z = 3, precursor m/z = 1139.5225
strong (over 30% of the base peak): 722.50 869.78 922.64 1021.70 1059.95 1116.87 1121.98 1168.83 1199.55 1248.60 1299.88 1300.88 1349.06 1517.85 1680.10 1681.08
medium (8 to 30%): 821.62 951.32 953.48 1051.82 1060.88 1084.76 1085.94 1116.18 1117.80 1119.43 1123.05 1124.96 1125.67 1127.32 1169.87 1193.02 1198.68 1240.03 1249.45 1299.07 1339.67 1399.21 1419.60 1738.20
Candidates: {"GYYPVWQHLENEYPGANVMFVTVTDDESR": "90%"}
Molecular formula: C154H218N38O49S; Calculated monoisotopic mass: 3415.5456 Da; Mass error: +0.0 ppm; Intensity explained: 55%; Bonds covered: 9 of 28; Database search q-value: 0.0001
Peaks accounted for:
869.78 → y16^2
1059.95 → b18^2
1299.88 → y11
922.64 → y8
1168.83 → y10
1680.10 → b13
1300.88 → y11 M+1
1681.08 → b13 M+1
722.50 → y6
1021.70 → y9
1419.60 → y24^2
1738.20 → y16
1299.07 → b22^2
1198.68 → b20^2
1169.87 → y10 M+1
951.32 → y17^2
1116.18 → b19-18^2
821.62 → y7

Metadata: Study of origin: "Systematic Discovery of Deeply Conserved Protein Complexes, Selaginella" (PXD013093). Biological source: Selaginella moellendorffii. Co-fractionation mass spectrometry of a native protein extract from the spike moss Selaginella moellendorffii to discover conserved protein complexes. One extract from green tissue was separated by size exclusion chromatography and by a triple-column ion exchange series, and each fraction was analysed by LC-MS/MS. Sample details: run type: fraction series; material: green tissue; extract: native protein extract, size exclusion chromatography; fraction: SEC fraction 20. Digestion enzyme: trypsin. Which instrument? Orbitrap Fusion Lumos. Fragments were measured at unit resolution, so match them within 0.5 m/z.